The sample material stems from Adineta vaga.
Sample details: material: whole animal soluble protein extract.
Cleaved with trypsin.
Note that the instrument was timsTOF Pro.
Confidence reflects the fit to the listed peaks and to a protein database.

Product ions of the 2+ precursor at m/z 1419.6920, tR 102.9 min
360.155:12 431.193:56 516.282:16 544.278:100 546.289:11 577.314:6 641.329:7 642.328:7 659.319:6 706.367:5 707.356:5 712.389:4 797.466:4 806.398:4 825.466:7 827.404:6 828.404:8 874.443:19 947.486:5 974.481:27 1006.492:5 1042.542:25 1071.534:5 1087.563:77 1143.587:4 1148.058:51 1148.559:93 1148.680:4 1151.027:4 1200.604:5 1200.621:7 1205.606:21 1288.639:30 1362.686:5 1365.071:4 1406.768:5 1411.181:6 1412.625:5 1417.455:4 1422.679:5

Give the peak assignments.
  874.443 y8
  1042.542 y10
  1143.587 y11
  1200.604 y12
  1006.492 y18^2+
  1148.058 y20^2+
  1288.639 y23^2+
  360.155 b3
  431.193 b4
  544.278 b5
  641.329 b6
  827.404 b7
  974.481 b8
  1087.563 b9
  516.282 a5
  1411.181 p-NH3^2+
  1148.559 y20^2+ iso1

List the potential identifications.
DFPALPWFLPFC[Carbamidomethyl]FGTPAPADTMIAR, 0.99

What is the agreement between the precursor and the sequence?
Theory gives m/z 1419.6928; the error is then -0.5 ppm.

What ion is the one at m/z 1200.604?
The annotation at m/z 1200.604 is y12, which stands for the last 12 residues (GTPAPADTMIAR), charge 1+.

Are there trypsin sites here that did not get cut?
There are none.